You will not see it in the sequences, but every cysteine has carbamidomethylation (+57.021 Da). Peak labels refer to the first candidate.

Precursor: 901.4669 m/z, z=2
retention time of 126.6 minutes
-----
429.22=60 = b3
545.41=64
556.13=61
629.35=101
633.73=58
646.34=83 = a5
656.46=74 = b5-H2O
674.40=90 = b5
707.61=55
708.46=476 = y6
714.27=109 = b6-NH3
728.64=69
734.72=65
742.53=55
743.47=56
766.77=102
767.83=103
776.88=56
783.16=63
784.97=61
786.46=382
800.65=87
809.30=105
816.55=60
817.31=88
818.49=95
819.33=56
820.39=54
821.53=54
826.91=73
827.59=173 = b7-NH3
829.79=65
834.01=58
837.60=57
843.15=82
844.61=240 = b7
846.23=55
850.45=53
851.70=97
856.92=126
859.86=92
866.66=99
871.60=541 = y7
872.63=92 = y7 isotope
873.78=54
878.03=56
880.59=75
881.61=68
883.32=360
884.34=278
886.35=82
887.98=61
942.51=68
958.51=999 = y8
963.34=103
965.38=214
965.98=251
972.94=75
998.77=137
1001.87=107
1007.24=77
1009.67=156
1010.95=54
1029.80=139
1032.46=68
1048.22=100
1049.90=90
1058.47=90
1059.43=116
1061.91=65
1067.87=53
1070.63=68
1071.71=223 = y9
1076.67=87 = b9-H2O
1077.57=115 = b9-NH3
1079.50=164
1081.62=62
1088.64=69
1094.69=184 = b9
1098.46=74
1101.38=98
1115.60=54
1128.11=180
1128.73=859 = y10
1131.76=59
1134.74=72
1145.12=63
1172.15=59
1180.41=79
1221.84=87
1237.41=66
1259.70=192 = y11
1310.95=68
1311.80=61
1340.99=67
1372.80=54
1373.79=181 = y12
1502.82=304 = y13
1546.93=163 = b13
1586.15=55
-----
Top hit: LWENMGLSYPELITK[+8.0142]
Confidence in the match: 99%
Other possibilities: none close
Precursor mass error: -1.1 ppm
Share of listed intensity explained: 42%
Bond coverage: 9 of 14
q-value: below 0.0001
Source protein: D-alanine--D-alanine ligase (ddl, A6QIS7)
Position in protein: 322-336
Protein's organism: Staphylococcus aureus
Measured neutral mass: 1800.919 Da

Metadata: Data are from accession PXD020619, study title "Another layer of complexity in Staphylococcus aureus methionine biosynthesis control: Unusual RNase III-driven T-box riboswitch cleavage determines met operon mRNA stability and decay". Species of origin: Staphylococcus aureus subsp. aureus str. Newman. Protein cleavage by trypsin. Peptide fragmentation: CID. Low-resolution MS/MS; allow 0.5 m/z on fragment masses.